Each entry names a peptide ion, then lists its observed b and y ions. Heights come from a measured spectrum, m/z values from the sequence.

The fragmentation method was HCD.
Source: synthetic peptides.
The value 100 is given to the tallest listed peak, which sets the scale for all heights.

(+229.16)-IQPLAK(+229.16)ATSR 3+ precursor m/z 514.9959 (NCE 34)
[536.837]=100 <y8++>
[471.313]=74 <b2+>
[600.867]=62 <y9++>
[175.119]=58 <y1+>
[343.254]=51 <b1+>
[555.376]=38 <b6++>
[684.934]=36 <b9++>
[590.895]=33 <b7++>
[641.418]=23 <b8++>
[1072.668]=8 <y8+>
[431.769]=6 <y6++>
[262.151]=5 <y2+>
[434.236]=5 <y4+>
[363.199]=4 <y3+>
[396.250]=4 <y5++>
[488.311]=4 <y7++>
[681.450]=4 <b4+>
[862.531]=4 <y6+>

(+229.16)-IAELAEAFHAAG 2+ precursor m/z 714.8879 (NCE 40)
[927.535]=100 <b7+>
[856.498]=99 <b6+>
[543.334]=76 <b3+>
[656.418]=73 <b4+>
[727.455]=72 <b5+>
[343.254]=53 <b1+>
[355.172]=31 <y4+>
[1074.603]=30 <b8+>
[414.291]=29 <b2+>
[606.335]=6 <b9++>
[147.076]=2 <y2+>
[218.114]=2 <y3+>
[502.241]=2 <y5+>
[641.853]=2 <b10++>

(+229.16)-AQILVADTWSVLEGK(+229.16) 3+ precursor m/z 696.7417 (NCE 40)
[433.297]=100 <y2+>
[655.434]=89 <b4+>
[562.340]=74 <y3+>
[675.424]=62 <y4+>
[754.502]=61 <b5+>
[542.350]=56 <b3+>
[940.567]=43 <b7+>
[429.266]=27 <b2+>
[825.540]=23 <b6+>
[376.276]=21 <y1+>
[1041.614]=17 <b8+>
[861.524]=14 <y6+>
[774.492]=10 <y5+>
[301.207]=7 <b1+>

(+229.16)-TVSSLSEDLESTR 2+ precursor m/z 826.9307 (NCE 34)
[605.325]=100 <y5+>
[331.218]=71 <b1+>
[175.119]=43 <y1+>
[363.199]=39 <y3+>
[430.286]=37 <b2+>
[1048.536]=35 <b8+>
[717.434]=25 <b5+>
[604.350]=24 <b4+>
[517.318]=20 <b3+>
[720.352]=18 <y6+>
[933.509]=13 <b7+>
[1223.575]=11 <y11+>
[276.167]=9 <y2+>
[936.427]=9 <y8+>
[1478.742]=9 <b12+>
[804.466]=7 <b6+>
[1161.620]=4 <b9+>

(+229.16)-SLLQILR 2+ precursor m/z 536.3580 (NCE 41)
[671.429]=100 <b4+>
[175.119]=76 <y1+>
[543.370]=68 <b3+>
[430.286]=44 <b2+>
[784.513]=25 <b5+>
[317.202]=19 <b1+>
[642.430]=11 <y5+>
[755.514]=11 <y6+>
[288.203]=8 <y2+>
[401.287]=6 <y3+>
[529.346]=6 <y4+>

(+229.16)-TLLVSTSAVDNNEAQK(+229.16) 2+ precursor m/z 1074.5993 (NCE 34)
[557.386]=100 <b3+>
[656.454]=78 <b4+>
[444.302]=53 <b2+>
[376.276]=44 <y1+>
[331.218]=32 <b1+>
[932.500]=31 <y6+>
[1492.744]=31 <y12+>
[1047.527]=28 <y7+>
[575.371]=25 <y3+>
[1216.699]=22 <b10+>
[743.486]=21 <b5+>
[1304.664]=19 <y10+>
[504.334]=18 <y2+>
[1101.672]=18 <b9+>
[1217.632]=16 <y9+>
[931.566]=15 <b7+>
[1002.603]=14 <b8+>
[1146.595]=13 <y8+>
[1591.812]=12 <y13+>
[818.457]=11 <y5+>
[844.534]=10 <b6+>
[704.414]=9 <y4+>
[1405.712]=8 <y11+>
[1704.897]=6 <y14+>

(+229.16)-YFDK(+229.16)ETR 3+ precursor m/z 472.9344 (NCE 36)
[276.167]=100 <y2+>
[571.318]=97 <b5++>
[175.119]=73 <y1+>
[381.737]=45 <y4++>
[655.329]=43 <b3+>
[506.797]=30 <b4++>
[621.842]=29 <b6++>
[393.234]=18 <b1+>
[512.785]=13 <y6++>
[540.302]=11 <b2+>
[439.251]=5 <y5++>
[405.209]=3 <y3+>
[1024.562]=2 <y6+>

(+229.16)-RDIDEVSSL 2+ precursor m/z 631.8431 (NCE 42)
[365.208]=100 <b4++>
[429.730]=54 <b5++>
[729.409]=25 <b4+>
[219.134]=19 <y2+>
[132.102]=15 <y1+>
[858.452]=15 <b5+>
[479.264]=9 <b6++>
[501.298]=7 <b2+>
[386.271]=5 <b1+>
[522.780]=5 <b7++>
[566.296]=2 <b8++>
[614.382]=2 <b3+>
[957.520]=2 <b6+>
[306.166]=1 <y3+>
[1044.552]=1 <b7+>